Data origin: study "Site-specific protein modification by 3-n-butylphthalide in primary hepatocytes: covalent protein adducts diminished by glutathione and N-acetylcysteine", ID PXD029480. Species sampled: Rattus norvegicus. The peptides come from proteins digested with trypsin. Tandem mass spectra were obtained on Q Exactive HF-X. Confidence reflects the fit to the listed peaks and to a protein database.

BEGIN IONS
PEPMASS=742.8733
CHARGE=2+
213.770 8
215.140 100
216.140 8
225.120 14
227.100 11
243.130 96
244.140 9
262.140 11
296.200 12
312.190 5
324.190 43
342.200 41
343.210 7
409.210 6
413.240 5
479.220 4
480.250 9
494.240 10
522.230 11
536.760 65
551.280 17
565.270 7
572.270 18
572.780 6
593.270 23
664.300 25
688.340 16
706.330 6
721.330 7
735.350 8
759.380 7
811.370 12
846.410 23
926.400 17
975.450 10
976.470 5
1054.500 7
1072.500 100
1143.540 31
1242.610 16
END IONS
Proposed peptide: EIVAPESAHAAFDK
ID confidence: very strong
PTMs: none
Monoisotopic mass: 1483.7307 Da
Explained intensity: 83%
Bond coverage: 11 of 13
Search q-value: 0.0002
Organism: Rattus norvegicus
Measured neutral mass: 1483.732 Da
Fragment ions:
ion	m/z
y2	262.14
y3	409.21
y4	480.25
y5	551.28
y6	688.34
y7	759.38
y8	846.41
y9	975.45
y10	1072.50
y10²⁺	536.76
y11	1143.54
y11²⁺	572.27
y12	1242.61
b2	243.13
b3	342.20
b4	413.24
y9-H2O²⁺	479.22
y10-H2O	1054.50
b2-H2O	225.12
b3-H2O	324.19
b10-H2O²⁺	494.24
a2	215.14
int(PE)	227.10
int(PESAH)	522.23
int(PESAHA)	593.27